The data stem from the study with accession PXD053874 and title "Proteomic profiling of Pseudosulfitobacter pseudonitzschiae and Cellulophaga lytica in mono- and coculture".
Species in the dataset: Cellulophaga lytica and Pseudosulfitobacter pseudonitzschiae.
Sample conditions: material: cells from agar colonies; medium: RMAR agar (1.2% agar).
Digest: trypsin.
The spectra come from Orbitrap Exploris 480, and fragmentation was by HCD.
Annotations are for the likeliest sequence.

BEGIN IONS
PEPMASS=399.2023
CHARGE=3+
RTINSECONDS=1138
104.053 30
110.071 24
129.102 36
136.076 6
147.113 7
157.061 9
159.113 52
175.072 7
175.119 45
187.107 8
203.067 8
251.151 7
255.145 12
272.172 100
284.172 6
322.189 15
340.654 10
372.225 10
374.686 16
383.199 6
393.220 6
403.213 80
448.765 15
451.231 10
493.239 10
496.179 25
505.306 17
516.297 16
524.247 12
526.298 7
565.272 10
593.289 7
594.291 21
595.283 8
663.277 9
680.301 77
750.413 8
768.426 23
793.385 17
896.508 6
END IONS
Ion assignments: y1 +R = 175.119, y2 +P = 272.172, y3 +M = 403.213, y4 +L = 516.297, b3 +ALH = 322.189, b4 +E = 451.231, b5 +N = 565.272, b6 +D = 680.301, b6++ = 340.654, b7 +L = 793.385, y2-NH3 = 255.145, b6-NH3 = 663.277, int. LH = 251.151, int. HEND = 496.179, immonium M = 104.053, immonium H = 110.071
Leading candidate: ALHENDLMPR 0.99
PTMs: none
Molecular formula: C50H82N16O16S
Bonds covered: 7 of 9
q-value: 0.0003
From protein: Two component transcriptional regulator, winged helix family (Celly_3283, F0RF83)
Location: 173-182
Protein's organism: Cellulophaga lytica
Precursor neutral mass: 1194.585 Da
Cleavage: one end was not made by the enzyme
Order not shown by the fragments: A1-H3